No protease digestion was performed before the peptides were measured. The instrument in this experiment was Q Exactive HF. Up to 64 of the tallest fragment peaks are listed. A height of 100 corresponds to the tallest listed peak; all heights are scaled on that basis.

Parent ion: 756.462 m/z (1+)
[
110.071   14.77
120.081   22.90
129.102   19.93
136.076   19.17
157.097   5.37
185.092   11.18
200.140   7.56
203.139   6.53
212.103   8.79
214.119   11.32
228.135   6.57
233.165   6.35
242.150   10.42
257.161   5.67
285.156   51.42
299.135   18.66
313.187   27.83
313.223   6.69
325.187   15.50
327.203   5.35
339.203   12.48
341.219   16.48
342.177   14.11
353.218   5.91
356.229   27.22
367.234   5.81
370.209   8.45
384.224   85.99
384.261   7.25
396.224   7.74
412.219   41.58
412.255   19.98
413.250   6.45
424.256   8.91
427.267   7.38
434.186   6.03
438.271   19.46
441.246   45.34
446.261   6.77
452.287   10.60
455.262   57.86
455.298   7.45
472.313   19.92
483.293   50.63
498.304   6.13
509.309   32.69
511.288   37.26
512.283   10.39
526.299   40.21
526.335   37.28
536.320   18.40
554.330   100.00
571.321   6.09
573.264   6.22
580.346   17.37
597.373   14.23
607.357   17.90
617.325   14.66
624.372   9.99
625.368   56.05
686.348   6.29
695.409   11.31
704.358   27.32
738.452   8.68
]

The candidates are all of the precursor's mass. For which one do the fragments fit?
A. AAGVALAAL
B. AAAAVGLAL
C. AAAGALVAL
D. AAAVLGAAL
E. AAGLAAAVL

Select B (AAAAVGLAL). How many b and y ions does each candidate match? 5 for A, 8 for B, 6 for C, 6 for D and 5 for E.

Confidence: 85%
Could also be: VAGLAAAAL [15%]
Annotation under the best match:
554.330 → b7
384.224 → b5
625.368 → b8
285.156 → b4
441.246 → b6
526.335 → a7
313.187 → int(AAAV)
356.229 → a5
472.313 → y5
536.320 → b7-H2O
607.357 → b8-H2O
341.219 → int(AVGL)
597.373 → a8
214.119 → b3
242.150 → int(AAV)
738.452 → precursor-H2O
228.135 → int(AVG)
203.139 → y2
413.250 → a6
257.161 → a4